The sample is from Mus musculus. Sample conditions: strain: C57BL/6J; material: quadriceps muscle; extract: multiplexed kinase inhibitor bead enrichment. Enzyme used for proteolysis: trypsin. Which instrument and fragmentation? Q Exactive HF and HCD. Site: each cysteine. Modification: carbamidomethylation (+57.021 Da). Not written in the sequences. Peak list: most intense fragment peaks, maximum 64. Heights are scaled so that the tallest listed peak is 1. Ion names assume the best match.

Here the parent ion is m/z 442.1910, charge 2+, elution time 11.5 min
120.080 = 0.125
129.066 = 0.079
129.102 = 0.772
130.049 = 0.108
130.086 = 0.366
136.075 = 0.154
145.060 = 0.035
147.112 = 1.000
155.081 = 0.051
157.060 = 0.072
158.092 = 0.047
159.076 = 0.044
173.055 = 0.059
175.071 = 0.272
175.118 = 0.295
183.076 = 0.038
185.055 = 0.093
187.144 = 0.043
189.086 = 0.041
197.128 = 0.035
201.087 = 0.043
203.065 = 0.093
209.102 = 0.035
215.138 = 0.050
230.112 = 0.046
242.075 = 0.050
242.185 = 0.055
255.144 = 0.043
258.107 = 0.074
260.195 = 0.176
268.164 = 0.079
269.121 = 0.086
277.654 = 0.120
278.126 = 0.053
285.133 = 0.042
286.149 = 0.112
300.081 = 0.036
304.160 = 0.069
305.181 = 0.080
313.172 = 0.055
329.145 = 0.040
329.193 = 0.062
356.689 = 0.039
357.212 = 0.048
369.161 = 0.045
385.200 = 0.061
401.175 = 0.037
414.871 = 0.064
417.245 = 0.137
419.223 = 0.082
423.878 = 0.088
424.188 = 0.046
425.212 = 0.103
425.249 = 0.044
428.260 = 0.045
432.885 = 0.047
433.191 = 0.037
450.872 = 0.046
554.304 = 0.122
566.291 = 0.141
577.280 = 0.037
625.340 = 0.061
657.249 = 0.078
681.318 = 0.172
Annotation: y1 +K at 147.112, y3 +GT at 305.181, y4 +N at 419.223, y5 +F at 566.291, y6 +D at 681.318, b2 +DS at 203.065, y1-H2O at 129.102, y1-NH3 at 130.086, b2-H2O at 185.055, b3-H2O at 300.081, a2 at 175.071, p-H2O 2+ at 433.191, imm. F at 120.080
Proposed peptides: {"DSDFNGTK": "99%"}
Modifications: none
Monoisotopic mass: 882.3719 Da
Precursor mass error: -5.1 ppm
Intensity explained: 48%
Bond coverage: 5 of 7
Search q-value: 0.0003
Protein: Myosin-11 (Myh11, O08638)
Residues: 1962-1969
Residues whose order the peaks leave open: D1-S2, G6-T7